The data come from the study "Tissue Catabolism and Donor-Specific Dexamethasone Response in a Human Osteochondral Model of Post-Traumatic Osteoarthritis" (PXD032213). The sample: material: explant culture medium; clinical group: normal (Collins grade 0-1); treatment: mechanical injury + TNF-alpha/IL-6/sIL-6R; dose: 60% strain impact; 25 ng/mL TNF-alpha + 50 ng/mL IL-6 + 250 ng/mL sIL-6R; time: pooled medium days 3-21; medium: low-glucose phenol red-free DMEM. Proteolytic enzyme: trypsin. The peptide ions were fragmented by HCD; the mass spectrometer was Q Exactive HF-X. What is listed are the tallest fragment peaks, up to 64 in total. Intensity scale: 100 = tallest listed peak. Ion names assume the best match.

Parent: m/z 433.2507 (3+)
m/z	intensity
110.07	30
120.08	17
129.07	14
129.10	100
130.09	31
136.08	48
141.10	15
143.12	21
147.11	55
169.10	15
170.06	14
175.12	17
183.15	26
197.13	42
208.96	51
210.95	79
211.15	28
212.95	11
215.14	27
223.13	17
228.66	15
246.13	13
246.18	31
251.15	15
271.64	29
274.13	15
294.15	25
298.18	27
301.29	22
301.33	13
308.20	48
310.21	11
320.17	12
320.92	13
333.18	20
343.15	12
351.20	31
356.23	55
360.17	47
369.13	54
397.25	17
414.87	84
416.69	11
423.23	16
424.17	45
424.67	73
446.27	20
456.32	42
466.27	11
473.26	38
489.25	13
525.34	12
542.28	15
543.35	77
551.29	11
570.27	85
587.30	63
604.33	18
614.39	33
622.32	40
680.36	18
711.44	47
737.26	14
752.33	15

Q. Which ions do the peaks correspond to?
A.
147.11 y1+
246.18 y2+
456.32 y4+
228.66 y4++
543.35 y5+
614.39 y6+
711.44 y7+
356.23 y7++
360.17 b3+
473.26 b4+
587.30 b5+
294.15 b5++
129.10 y1-H2O+
130.09 y1-NH3+
525.34 y5-H2O+
343.15 b3-NH3+
570.27 b5-NH3+
298.18 internal-SPI
310.21 internal-PIV
397.25 internal-SPIV
466.27 internal-PASPI

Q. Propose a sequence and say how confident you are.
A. KAC(cam)LNPASPIVK
ID confidence: high, 99%

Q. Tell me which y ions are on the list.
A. y1, y2, y4, y5, y6 and y7.